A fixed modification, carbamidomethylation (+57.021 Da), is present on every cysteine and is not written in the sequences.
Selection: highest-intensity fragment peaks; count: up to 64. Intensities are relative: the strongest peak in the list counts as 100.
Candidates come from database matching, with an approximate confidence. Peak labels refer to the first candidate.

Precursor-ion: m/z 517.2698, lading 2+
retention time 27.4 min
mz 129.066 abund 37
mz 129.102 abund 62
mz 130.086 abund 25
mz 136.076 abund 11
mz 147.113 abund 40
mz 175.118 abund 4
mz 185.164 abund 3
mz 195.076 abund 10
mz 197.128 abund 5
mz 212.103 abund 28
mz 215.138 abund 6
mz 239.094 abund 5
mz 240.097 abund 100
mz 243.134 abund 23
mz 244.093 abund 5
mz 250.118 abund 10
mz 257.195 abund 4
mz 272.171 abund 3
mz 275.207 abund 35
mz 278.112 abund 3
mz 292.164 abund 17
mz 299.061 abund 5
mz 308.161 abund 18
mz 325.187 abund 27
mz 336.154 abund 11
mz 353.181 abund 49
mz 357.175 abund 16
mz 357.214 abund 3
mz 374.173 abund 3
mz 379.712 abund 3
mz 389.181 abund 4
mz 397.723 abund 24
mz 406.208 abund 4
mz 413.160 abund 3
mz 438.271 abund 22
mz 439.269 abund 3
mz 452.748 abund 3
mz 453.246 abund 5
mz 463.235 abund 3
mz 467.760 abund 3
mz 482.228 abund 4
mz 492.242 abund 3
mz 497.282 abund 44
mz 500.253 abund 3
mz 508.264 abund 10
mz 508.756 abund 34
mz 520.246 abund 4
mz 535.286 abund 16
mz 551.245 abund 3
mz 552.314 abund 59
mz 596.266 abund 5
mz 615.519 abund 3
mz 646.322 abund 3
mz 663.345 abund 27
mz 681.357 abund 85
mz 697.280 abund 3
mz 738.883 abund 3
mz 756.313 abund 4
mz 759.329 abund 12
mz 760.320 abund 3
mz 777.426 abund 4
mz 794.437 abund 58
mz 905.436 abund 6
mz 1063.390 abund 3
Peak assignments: 147.113 [y1 +K], 275.207 [y2 +K], 438.271 [y3 +Y], 552.314 [y4 +N], 681.357 [y5 +E], 794.437 [y6 +L], 397.723 [y6++], 240.097 [b2 +(pyro)-QQ], 353.181 [b3 +L], 482.228 [b4 +E], 596.266 [b5 +N], 759.329 [b6 +Y], 129.102 [y1-H2O], 130.086 [y1-NH3], 257.195 [y2-H2O], 535.286 [y4-NH3], 663.345 [y5-H2O], 452.748 [y7-H2O++], 336.154 [b3-NH3], 212.103 [a2], 325.187 [a3], 508.264 [parent-H2O++], 508.756 [parent-NH3++], 215.138 [int. LE-CO], 243.134 [int. LE], 244.093 [int. EN], 250.118 [int. NY-CO], 278.112 [int. NY], 292.164 [int. YK], 357.175 [int. LEN], 406.208 [int. NYK], 136.076 [imm Y]
Best match: (pyro)-QQLENYKK
Chance of being right: 0.99
Calculated mass: 1032.5240 Da
Mass error: +1.0 ppm
Share of listed intensity explained: 80%
Bonds covered: 6 of 7
Source protein: Dysbindin (DTNBP1, Q96EV8)
Position in protein: 153-160
Precursor neutral mass: 1032.525 Da
Order not shown by the fragments: Q1-Q2

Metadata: Species: Homo sapiens. Fragmentation = HCD.